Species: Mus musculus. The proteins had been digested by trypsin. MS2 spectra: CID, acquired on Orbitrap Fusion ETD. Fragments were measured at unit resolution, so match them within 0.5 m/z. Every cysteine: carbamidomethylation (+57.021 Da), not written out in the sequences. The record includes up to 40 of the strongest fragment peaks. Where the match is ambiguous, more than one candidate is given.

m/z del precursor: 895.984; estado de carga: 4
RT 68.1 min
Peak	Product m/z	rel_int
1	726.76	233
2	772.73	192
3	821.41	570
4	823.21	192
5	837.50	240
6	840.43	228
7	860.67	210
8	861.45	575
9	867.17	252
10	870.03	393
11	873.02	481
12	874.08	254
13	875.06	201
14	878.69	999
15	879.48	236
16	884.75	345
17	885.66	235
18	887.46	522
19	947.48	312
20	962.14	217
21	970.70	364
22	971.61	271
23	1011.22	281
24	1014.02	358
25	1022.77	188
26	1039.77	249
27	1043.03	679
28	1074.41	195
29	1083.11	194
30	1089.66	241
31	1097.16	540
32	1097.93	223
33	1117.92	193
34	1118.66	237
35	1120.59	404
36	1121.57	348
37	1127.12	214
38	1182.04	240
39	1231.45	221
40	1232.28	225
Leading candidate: LIASVADDEAAVPNNKITVVGVGQVGMACAISILGK
Reliability: 0.60
Alternatives: another sequence or form (prob. 0.40)
Assigned peaks: 861.45 y8 | 1120.59 y11 | 1011.22 b20++ | 1039.77 b21++ | 1117.92 b23++ | 1182.04 b24++ | 1231.45 b25++ | 1121.57 y11 M+1